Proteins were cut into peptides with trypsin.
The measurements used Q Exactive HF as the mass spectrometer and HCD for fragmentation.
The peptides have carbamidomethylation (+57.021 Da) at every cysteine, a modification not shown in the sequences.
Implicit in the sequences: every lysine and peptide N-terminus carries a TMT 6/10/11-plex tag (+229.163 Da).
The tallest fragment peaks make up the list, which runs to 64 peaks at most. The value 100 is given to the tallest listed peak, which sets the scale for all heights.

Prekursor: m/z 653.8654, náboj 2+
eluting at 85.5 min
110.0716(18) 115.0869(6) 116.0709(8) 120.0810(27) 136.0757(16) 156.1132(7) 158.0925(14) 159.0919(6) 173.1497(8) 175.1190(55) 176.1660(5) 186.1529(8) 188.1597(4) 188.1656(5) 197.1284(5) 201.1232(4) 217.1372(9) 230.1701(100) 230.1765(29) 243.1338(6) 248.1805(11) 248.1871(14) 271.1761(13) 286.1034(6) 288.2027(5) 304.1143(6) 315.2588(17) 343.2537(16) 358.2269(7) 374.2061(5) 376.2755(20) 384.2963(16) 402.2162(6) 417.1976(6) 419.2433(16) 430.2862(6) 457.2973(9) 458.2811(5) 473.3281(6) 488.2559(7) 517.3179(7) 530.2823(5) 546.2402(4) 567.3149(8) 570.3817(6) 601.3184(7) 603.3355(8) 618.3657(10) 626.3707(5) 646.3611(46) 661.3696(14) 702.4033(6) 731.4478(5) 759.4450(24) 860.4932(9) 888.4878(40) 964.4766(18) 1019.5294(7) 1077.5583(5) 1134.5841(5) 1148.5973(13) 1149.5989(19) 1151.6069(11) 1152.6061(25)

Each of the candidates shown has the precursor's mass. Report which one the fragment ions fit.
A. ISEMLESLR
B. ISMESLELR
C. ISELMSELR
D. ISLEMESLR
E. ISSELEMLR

ISSELEMLR, candidate E. Matching the b and y ions to the spectrum gives 6 for A, 6 for B, 6 for C, 6 for D and 12 for E.

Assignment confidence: very high, 99%
Ions assigned: y1-NH3 at 158.0925; y1 at 175.1190; cleaved tag at 230.1701; y2-NH3 at 271.1761; SSE-H2O internal at 286.1034; y2 at 288.2027; SSE internal at 304.1143; a1 at 315.2588; b1 at 343.2537; y3-NH3 at 402.2162; SSEL internal at 417.1976; y3 at 419.2433; b2 at 430.2862; b3 at 517.3179; a4 at 618.3657; b4 at 646.3611; y5 at 661.3696; a5 at 731.4478; b5 at 759.4450; a6 at 860.4932; b6 at 888.4878; y8 at 964.4766; b7 at 1019.5294